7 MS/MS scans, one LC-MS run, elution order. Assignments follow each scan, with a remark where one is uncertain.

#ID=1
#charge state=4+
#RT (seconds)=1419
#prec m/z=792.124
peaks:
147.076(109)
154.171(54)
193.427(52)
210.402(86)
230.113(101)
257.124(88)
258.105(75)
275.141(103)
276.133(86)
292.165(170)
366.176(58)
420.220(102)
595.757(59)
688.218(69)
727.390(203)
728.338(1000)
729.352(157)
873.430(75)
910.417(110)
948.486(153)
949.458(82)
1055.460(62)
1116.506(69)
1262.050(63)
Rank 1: YKQESSESHNIVITEHEVAQDDHLTQQ
ID confidence: high
Other contenders: n/a
Specificity: one end was not made by the enzyme
Marked peaks: y1 = 147.076, y2-H2O = 257.124, y2-NH3 = 258.105, b4++ = 275.141, b2 = 292.165, int HEV = 366.176, b3 = 420.220, b10++ = 595.757, b15++ = 873.430, y9 = 1055.460, b22-NH3++ = 1262.050

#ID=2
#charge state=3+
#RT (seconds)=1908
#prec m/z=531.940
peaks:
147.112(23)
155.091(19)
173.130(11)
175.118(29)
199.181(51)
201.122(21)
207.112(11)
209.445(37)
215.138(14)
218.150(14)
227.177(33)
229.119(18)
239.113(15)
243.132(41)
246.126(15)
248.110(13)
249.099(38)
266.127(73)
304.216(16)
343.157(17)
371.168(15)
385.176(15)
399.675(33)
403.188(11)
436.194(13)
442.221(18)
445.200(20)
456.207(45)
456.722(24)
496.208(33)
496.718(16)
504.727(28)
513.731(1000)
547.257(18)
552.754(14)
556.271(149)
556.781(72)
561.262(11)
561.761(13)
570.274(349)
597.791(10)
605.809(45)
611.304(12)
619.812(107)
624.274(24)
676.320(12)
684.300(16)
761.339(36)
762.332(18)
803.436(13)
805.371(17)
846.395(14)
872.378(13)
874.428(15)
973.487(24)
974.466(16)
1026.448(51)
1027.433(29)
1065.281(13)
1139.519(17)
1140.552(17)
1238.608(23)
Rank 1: LEVILHNGAC[Carbamidomethyl]SPGAR
ID confidence: low
Other contenders: n/a
Marked peaks: y1 = 175.118, a2 = 215.138, b2 = 243.132, y9-H2O++ = 436.194, y9++ = 445.200, y10-H2O++ = 504.727, y10++ = 513.731, y11-H2O++ = 561.262, y11-NH3++ = 561.761, y11++ = 570.274, b11++ = 597.791, y9-NH3 = 872.378, y10 = 1026.448, y11 = 1139.519

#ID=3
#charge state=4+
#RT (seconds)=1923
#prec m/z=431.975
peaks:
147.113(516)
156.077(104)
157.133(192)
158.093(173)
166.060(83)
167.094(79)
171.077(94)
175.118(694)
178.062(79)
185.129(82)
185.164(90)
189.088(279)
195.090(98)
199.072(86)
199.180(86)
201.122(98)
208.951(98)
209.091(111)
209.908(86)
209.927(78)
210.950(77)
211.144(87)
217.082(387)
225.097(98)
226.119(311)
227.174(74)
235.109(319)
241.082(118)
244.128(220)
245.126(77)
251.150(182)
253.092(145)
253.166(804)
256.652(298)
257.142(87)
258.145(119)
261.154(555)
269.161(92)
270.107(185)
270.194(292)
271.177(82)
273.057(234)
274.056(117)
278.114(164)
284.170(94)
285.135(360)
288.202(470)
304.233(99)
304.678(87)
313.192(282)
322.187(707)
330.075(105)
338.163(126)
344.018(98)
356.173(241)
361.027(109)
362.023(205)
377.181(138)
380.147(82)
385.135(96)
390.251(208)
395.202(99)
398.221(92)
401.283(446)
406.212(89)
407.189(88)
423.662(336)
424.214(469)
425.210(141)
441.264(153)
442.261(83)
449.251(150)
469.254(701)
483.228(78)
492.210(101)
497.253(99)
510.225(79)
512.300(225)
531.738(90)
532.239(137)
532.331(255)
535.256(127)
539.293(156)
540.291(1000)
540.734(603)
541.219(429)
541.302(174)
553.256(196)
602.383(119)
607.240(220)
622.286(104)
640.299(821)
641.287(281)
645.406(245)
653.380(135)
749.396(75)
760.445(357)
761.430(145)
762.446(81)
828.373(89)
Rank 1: LRPGDDSSHDLMLLR
ID confidence: very high
Other contenders: n/a
Specificity: one end was not made by the enzyme
Marked peaks: y1-NH3 = 158.093, y1 = 175.118, b2-NH3 = 253.166, int PGD = 270.107, b2 = 270.194, y2-NH3 = 271.177, y2 = 288.202, int PGDD = 385.135, y3 = 401.283, y7++ = 449.251, b9++ = 483.228, b10-H2O++ = 531.738, y4 = 532.331, b5 = 539.293, b10++ = 540.734, y5 = 645.406, y6 = 760.445, b8 = 828.373

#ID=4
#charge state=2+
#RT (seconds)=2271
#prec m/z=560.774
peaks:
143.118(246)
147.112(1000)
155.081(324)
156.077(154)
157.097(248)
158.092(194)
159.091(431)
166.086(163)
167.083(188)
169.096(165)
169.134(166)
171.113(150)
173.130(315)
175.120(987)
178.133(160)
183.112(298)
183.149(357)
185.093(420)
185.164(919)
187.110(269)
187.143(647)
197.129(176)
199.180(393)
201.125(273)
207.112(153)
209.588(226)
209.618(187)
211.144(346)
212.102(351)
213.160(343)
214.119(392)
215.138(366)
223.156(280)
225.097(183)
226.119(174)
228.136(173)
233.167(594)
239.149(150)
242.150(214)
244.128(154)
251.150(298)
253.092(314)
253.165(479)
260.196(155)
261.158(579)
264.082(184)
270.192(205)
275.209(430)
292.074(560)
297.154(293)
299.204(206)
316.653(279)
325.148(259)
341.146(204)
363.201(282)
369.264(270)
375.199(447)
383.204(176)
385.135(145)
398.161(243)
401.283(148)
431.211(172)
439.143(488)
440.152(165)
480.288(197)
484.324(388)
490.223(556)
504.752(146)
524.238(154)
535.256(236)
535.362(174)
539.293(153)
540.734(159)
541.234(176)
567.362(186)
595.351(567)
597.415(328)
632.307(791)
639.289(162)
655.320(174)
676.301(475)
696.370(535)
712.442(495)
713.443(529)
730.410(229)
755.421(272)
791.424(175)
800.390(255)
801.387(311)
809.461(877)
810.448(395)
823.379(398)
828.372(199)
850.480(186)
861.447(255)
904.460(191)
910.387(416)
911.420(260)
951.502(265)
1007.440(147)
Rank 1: LPSFWN[Deamidated]NNK
ID confidence: high
Other contenders: LPSFWNN[Deamidated]NK - very low
Positional isomers that this scan does not fully resolve.
Marked peaks for the leading candidate: y1 = 147.112, W immonium = 159.091, a2 = 183.149, b2 = 211.144, y2-NH3 = 244.128, y2 = 261.158, y3 = 375.199, y4 = 490.223, y5 = 676.301, y6 = 823.379, y8 = 1007.440

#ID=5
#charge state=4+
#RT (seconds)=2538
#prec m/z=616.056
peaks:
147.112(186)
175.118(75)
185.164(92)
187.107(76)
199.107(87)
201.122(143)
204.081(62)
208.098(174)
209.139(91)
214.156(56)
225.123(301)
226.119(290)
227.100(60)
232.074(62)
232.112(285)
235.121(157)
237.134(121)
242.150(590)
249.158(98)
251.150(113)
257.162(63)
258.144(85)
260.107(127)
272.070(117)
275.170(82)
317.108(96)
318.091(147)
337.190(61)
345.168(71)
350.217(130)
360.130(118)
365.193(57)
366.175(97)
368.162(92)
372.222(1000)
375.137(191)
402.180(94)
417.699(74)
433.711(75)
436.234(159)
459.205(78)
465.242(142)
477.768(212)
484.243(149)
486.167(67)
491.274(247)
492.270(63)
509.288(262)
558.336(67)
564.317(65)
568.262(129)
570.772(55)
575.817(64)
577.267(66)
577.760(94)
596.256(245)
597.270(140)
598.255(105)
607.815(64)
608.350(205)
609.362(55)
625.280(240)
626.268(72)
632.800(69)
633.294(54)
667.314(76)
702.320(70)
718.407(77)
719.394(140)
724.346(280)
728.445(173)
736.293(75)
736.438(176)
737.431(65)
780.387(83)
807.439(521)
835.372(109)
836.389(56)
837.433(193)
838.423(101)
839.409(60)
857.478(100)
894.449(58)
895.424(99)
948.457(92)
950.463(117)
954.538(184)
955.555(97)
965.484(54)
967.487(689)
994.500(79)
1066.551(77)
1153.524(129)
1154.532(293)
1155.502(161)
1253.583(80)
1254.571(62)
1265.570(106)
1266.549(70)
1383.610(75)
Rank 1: LQC[Carbamidomethyl]VDLHVISN[Deamidated]DVC[Carbamidomethyl]AQVHPQK
ID confidence: moderate
Other contenders: LQC[Carbamidomethyl]VDLHVISNDVC[Carbamidomethyl]AQVHPQK selected as M+1 - very low
Deamidation and a 13C precursor both add about 1 Da.
Marked peaks for the leading candidate: y1 = 147.112, a2 = 214.156, b2-NH3 = 225.123, b2 = 242.150, y2-H2O = 257.162, y2-NH3 = 258.144, y2 = 275.170, int SN[Deamidated]D = 318.091, int LHV = 350.217, int C[Carbamidomethyl]AQ = 360.130, int QVH = 365.193, int DLH = 366.175, y3 = 372.222, b3 = 402.180, b7++ = 433.711, int VDLH = 465.242, y8++ = 484.243, y4-H2O = 491.274, y4 = 509.288, b5-H2O = 598.255, y5 = 608.350, y6-NH3 = 719.394, y7 = 807.439, b8-NH3 = 948.457, y8-NH3 = 950.463, b8 = 965.484, y8 = 967.487, y9 = 1066.551, y12 = 1383.610

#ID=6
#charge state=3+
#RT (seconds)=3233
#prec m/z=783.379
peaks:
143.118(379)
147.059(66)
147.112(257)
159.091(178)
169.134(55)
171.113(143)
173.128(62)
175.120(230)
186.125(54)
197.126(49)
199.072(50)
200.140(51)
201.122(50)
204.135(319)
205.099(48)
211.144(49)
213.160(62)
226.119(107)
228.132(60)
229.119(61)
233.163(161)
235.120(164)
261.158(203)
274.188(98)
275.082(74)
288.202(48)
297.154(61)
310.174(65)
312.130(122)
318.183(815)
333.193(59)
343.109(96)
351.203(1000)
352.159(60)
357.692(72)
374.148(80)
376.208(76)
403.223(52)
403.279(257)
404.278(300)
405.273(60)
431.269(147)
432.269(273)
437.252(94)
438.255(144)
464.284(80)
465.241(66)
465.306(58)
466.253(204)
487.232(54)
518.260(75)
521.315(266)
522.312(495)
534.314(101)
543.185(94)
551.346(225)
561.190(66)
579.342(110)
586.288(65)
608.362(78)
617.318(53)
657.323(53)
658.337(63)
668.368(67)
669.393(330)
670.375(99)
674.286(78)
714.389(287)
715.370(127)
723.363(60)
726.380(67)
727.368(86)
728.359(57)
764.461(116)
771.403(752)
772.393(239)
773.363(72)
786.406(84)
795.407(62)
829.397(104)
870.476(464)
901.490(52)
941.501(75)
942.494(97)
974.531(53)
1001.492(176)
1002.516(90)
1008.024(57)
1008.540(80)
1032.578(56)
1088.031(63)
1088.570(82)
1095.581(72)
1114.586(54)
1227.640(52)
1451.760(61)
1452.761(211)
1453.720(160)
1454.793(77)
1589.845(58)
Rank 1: E[Methyl]GC[Carbamidomethyl]EAIVDTGTSLMVGPVDEVR
ID confidence: moderate
Other contenders: EGC[Carbamidomethyl]E[Methyl]AIVDTGTSLMVGPVDEVR - very low
Positional isomers that this scan does not fully resolve.
Marked peaks for the leading candidate: y1 = 175.120, y2 = 274.188, b3-H2O = 343.109, y6++ = 357.692, y3 = 403.223, y4 = 518.260, b5-H2O = 543.185, b5 = 561.190, y5 = 617.318, b6 = 674.286, y6 = 714.389, y7 = 771.403, b7 = 773.363, y16-NH3++ = 829.397, y8 = 870.476, y9 = 1001.492, y10 = 1114.586

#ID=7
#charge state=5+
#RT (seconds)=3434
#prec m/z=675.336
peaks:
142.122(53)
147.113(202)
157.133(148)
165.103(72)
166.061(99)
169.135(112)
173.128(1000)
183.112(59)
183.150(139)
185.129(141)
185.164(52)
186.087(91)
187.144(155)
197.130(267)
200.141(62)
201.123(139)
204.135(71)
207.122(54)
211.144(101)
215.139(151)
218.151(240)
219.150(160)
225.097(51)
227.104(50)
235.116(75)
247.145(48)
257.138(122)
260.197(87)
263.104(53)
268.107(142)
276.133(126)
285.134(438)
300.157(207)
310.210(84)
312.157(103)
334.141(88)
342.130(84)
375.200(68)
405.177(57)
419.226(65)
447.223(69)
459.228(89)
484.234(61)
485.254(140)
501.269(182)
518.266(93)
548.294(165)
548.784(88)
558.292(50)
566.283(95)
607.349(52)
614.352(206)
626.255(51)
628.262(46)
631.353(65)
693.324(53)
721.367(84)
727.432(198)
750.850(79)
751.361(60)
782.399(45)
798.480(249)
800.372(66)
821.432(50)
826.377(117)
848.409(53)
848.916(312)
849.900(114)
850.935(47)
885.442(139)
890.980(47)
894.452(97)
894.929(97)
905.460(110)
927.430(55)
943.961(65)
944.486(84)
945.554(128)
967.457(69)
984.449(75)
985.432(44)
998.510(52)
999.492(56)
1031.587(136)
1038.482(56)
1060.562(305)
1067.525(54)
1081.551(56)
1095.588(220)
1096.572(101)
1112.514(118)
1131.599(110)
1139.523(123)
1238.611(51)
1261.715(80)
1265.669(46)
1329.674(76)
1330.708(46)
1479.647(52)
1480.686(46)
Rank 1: SLFHPEDTGQVFQVSHSFPHPLYDM[Oxidation]SLLK
ID confidence: very high
Other contenders: n/a
Specificity: one end was not made by the enzyme
Marked peaks: y1 = 147.113, a2 = 173.128, b2-H2O = 183.112, y3++ = 187.144, b2 = 201.123, y2 = 260.197, int PED = 342.130, b4 = 485.254, y9++ = 548.294, y5 = 607.349, int PEDTGQ = 628.262, b6-H2O = 693.324, y18+++ = 721.367, y13++ = 782.399, b7 = 826.377, y14++ = 850.935, y7 = 885.442, y15++ = 894.452, b8 = 927.430, y16++ = 943.961, b9 = 984.449, y8 = 998.510, y17-NH3++ = 999.492, y9-CH4SO = 1031.587, b27+++ = 1038.482, y18++ = 1081.551, y9 = 1095.588, b10 = 1112.514, b20++ = 1139.523, y11 = 1329.674

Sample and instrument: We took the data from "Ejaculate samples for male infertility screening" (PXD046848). Species: Homo sapiens. The study compares the proteome of whole ejaculate with the proteomes of seminal plasma and spermatozoa separated from the same ejaculate. The aim is to judge whether ejaculate can serve as a simple specimen for protein markers of male fertility. Semen came from three healthy normozoospermic fertile donors; each fraction was measured by label-free shotgun proteomics with technical replicate injections. Sample conditions: material: seminal plasma; clinical group: healthy normozoospermic fertile. Enzyme used for proteolysis: trypsin. Data acquired on Q Exactive HF.